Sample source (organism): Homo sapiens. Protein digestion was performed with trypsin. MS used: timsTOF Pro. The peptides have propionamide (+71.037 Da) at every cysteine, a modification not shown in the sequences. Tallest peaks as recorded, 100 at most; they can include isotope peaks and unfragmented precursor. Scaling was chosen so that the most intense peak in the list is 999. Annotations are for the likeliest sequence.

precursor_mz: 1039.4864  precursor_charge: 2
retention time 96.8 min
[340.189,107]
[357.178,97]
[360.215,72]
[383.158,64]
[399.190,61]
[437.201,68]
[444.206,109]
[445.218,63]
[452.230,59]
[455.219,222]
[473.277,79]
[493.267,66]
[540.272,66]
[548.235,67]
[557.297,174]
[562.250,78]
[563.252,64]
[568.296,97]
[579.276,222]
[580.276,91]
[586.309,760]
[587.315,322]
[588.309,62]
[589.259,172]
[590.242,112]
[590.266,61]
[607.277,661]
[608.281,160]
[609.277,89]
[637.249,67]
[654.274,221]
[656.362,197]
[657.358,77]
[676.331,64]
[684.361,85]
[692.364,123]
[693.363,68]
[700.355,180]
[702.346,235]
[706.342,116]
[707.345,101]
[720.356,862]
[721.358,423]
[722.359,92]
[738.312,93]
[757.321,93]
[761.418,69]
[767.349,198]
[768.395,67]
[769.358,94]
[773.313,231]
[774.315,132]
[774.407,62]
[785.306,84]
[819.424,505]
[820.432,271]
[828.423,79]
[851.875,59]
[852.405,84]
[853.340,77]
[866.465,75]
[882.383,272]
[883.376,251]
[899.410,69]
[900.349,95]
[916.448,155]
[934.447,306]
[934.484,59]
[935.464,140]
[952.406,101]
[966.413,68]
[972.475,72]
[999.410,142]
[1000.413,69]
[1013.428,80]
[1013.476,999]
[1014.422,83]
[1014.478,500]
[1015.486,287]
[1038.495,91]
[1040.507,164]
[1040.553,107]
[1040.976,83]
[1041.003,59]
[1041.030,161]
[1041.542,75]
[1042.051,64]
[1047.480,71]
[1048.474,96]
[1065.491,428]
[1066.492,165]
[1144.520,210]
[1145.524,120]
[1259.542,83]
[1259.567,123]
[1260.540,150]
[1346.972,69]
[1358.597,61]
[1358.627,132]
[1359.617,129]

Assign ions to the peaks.
360.215 y3, 586.309 y5, 700.355 y6, 1013.476 y9, 1144.520 y10, 1259.542 y11, 1358.627 y12, 607.277 b5, 720.356 b6, 819.424 b7, 934.447 b8, 1065.491 b9, 568.296 y5-H2O, 899.410 y8-NH3, 589.259 b5-H2O, 590.242 b5-NH3, 702.346 b6-H2O, 916.448 b8-H2O, 1047.480 b9-H2O, 1048.474 b9-NH3, 579.276 a5, 692.364 a6, 340.189 internal PEL, 357.178 internal DQL, 444.206 internal SDQL, 654.274 internal PTDNPE, 580.276 a5 13C, 587.315 y5 13C, 590.266 b5-H2O 13C, 608.281 b5 13C, 693.363 a6 13C, 721.358 b6 13C, 722.359 b6 13C2, 820.432 b7 13C, 1014.478 y9 13C, 1015.486 y9 13C2, 1066.492 b9 13C, 1145.524 y10 13C

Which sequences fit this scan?
YSDQLIVDMPTDNPELDL - very strong

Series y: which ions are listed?
y3, y5, y6, y9, y10, y11 and y12.

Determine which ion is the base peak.
m/z 1013.476: y9, the last 9 residues (PTDNPELDL), charge 1+.

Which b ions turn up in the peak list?
b5, b6, b7, b8 and b9.

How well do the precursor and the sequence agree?
The mass error is +1.0 ppm, as the calculated m/z is 1039.4854.